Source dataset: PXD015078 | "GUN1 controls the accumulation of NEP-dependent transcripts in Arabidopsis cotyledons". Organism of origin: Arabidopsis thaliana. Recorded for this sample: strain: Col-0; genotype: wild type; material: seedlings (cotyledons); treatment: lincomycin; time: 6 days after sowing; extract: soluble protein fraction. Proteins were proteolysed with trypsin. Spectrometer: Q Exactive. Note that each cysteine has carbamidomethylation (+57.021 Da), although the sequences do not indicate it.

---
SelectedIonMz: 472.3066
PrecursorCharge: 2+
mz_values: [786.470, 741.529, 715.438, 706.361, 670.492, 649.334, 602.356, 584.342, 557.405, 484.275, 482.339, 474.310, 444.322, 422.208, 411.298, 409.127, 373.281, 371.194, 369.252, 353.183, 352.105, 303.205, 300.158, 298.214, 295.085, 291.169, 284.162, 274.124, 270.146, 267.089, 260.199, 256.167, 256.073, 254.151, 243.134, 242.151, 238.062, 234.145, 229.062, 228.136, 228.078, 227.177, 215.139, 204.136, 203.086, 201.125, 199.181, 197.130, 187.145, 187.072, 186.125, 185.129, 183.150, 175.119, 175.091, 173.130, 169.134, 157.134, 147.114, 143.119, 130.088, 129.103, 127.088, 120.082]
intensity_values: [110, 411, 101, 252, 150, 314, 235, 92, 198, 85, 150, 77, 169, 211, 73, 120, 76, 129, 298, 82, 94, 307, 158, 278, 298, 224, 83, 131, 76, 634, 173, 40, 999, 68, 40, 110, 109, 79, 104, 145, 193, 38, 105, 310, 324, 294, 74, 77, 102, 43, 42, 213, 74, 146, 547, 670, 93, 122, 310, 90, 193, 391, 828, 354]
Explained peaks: 129.103 = y1-H2O, 130.088 = y1-NH3, 147.114 = y1, 175.091 = a2, 203.086 = b2, 260.199 = y2, 274.124 = b3, 298.214 = int ALI, 369.252 = int ALIA, 373.281 = y3, 411.298 = int LIAL, 444.322 = y4, 557.405 = y5, 670.492 = y6, 741.529 = y7
Peptide: AMALIALLK (almost certain)
Modified residues: none
Backbone bonds with an ion: 7 of 8
Neutral mass: 942.599 Da
Order not fixed by the main ion series: A1-M2